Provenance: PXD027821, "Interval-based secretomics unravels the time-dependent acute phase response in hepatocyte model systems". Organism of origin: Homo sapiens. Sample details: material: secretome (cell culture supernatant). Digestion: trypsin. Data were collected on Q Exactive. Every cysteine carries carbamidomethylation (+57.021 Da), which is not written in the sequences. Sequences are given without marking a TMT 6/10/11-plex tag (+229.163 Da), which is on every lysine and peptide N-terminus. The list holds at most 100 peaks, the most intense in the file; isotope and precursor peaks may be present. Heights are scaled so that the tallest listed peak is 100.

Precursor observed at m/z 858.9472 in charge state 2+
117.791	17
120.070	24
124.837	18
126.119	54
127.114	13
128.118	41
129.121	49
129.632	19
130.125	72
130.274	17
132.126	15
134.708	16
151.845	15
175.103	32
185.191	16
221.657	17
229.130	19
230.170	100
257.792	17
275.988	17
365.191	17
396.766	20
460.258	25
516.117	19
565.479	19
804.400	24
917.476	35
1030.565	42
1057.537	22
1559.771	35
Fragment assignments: 1057.537 = y9; 460.258 = b2; 804.400 = b6; 917.476 = b7; 1030.565 = b8; 229.130 = y2-NH3; 230.170 = intact tag; 126.119 = reporter ion
Interpretation: TEAESGLLFYMAR [strong, 90%]
Modifications: only the fixed ones
Chemical formula: C74[13C]4H122N17[15N]O23S
Theoretical neutral mass: 1715.8755 Da
Matched intensity: 38%
Bond coverage: 5 of 12
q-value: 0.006
Protein: Laminin subunit alpha-2 (LAMA2, P24043)
Species: Homo sapiens
Precursor neutral mass: 1715.880 Da
Order taken from the database: T1-E2, A3-E4, S5-G6, F9-R13